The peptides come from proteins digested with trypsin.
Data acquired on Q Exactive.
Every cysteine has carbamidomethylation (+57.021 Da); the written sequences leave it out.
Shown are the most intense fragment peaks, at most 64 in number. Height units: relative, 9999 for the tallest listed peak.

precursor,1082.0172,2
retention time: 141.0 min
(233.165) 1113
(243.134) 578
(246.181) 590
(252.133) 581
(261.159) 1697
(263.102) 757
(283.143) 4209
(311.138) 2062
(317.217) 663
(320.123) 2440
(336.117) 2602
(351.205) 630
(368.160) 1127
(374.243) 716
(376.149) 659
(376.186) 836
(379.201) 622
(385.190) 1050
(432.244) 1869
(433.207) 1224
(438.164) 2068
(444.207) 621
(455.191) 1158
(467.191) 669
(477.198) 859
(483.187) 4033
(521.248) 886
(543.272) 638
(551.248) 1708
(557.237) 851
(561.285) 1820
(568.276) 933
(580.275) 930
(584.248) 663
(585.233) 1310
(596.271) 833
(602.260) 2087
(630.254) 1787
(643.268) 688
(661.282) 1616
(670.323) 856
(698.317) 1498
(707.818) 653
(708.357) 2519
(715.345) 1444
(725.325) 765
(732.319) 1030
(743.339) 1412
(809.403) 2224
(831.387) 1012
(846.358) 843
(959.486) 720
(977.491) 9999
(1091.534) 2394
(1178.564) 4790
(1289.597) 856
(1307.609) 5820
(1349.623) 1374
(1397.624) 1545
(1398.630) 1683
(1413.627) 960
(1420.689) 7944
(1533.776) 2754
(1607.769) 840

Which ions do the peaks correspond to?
{"y2 +VK": 246.181, "y3 +A": 317.217, "y4 +D": 432.244, "y5 +E": 561.285, "y6 +F": 708.357, "y7 +T": 809.403, "y9 +PA": 977.491, "y10 +N": 1091.534, "y11 +S": 1178.564, "y12 +E": 1307.609, "y13 +L": 1420.689, "y14 +I": 1533.776, "b2 +FY": 311.138, "b3 +G": 368.160, "b4 +D": 483.187, "b5 +F": 630.254, "b6 +I": 743.339, "y5-H2O": 543.272, "y9-H2O": 959.486, "y12-H2O": 1289.597, "b6-H2O": 725.325, "a2": 283.143, "a4": 455.191, "a5": 602.260, "a6": 715.345, "internal FI-CO": 233.165, "internal LE": 243.134, "internal FI": 261.159, "internal DF": 263.102, "internal GDF": 320.123, "internal YGD": 336.117, "internal FIL": 374.243, "internal DFI": 376.186, "internal GDFI": 433.207, "internal LESN": 444.207, "internal PATFED": 661.282}

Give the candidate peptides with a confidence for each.
FYGDFILESNPATFEDAVK
Posterior probability: 0.99
Other contenders: none found